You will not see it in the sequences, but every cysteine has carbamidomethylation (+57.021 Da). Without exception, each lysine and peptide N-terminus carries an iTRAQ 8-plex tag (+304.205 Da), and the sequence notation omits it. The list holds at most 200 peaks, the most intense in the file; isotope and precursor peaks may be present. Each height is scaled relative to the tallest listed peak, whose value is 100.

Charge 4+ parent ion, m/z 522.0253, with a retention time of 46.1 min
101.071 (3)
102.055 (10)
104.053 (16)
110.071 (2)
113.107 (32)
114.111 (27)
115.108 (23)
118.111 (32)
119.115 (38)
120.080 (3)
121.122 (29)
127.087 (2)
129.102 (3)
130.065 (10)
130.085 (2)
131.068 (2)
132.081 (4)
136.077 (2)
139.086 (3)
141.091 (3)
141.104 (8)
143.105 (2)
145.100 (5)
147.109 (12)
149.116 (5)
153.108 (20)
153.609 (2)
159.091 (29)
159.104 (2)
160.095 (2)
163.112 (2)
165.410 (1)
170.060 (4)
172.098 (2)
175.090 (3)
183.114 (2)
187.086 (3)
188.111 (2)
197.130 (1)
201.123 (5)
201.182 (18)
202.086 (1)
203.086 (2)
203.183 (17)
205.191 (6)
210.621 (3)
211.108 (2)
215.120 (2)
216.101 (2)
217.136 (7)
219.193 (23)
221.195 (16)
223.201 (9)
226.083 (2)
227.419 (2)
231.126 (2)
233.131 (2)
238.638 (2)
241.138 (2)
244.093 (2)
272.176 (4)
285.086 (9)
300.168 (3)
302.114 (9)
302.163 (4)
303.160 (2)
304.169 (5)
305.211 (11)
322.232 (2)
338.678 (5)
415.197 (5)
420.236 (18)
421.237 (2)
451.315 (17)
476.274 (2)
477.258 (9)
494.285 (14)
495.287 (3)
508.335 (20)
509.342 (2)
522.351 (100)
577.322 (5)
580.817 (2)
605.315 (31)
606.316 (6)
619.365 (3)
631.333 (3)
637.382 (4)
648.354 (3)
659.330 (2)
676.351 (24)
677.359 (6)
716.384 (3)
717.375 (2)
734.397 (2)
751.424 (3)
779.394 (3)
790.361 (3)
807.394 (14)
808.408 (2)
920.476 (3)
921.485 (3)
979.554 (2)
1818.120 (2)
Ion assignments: y1 +K = 451.315 | y2 +G = 508.335 | y3 +E = 637.382 | y4 +N = 751.424 | b1 +D = 420.236 | b2 +G = 477.258 | b3 +Q = 605.315 | b4 +A = 676.351 | b5 +M = 807.394 | b6 +L = 920.476 | y3-H2O = 619.365 | y4-NH3 = 734.397 | y8-NH3^2 = 631.333 | b4-NH3 = 659.330 | b5-NH3 = 790.361 | a3 = 577.322 | a4 = 648.354 | a5 = 779.394 | internal-LWD = 415.197 | immonium Q = 101.071 | immonium E = 102.055 | immonium M = 104.053 | immonium W = 159.091 | tag ion = 305.211 | reporter ion = 113.107 | reporter ion = 114.111 | reporter ion = 115.108 | reporter ion = 118.111 | reporter ion = 119.115 | reporter ion = 121.122 | immonium W 13C = 160.095 | b1 13C = 421.237 | y2 13C = 509.342 | b3 13C = 606.316 | b4 13C = 677.359 | b6 13C = 921.485
Putative peptide: DGQAMLWDLNEGK, 0.99
Elemental formula: C77[13C]14H145N23[15N]2O28S | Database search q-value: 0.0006 | Precursor neutral mass: 2084.072 Da | Order not shown by the fragments: W7-L9

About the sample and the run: The sample was sourced from Capra hircus. Proteolytic enzyme: trypsin. The data come from Q Exactive HF.